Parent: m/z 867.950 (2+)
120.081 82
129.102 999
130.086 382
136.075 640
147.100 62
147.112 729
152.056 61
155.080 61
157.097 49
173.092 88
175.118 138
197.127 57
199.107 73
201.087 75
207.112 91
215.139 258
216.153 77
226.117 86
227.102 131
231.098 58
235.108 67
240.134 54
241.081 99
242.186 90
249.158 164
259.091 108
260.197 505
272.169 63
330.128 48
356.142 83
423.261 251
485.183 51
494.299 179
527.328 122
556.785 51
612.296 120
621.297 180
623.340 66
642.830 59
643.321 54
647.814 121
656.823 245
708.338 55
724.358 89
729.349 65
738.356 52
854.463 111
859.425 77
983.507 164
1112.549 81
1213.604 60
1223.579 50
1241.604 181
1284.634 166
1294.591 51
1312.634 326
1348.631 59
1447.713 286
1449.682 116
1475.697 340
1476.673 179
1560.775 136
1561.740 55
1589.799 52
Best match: ELKRTPEEEEAYIK
ID confidence: near certain
Molecular formula: C76H123N19O27
Theoretical neutral mass: 1733.8836 Da
Matched intensity: 80%
Ion assignments:
129.102,y1-H2O
130.086,y1-NH3
136.075,immonium Y
147.112,y1
173.092,EA-CO internal
199.107,TP internal
201.087,EA internal
207.112,AY-CO internal
215.139,a2
227.102,PE internal
231.098,EE-CO internal
235.108,AY internal
241.081,EE-H2O internal
242.186,y2-H2O
259.091,EE internal
260.197,y2
330.128,EEA internal
356.142,PEE internal
423.261,y3
494.299,y4
527.328,b4
556.785,b9 2+
612.296,b10-H2O 2+
621.297,b10 2+
623.340,y5
647.814,b11-H2O 2+
656.823,b11 2+
729.349,b12-H2O 2+
738.356,b12 2+
854.463,b7
859.425,p-NH3 2+
983.507,b8
1112.549,b9
1213.604,a10
1223.579,b10-H2O
1241.604,b10
1284.634,a11
1312.634,b11
1447.713,a12
1475.697,b12

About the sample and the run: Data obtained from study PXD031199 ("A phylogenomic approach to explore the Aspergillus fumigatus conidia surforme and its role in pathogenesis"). The sample: material: conidial surface peptides (trypsin shaving); medium: potato dextrose agar. Proteolytic enzyme: trypsin. MS instrument: Q Exactive HF.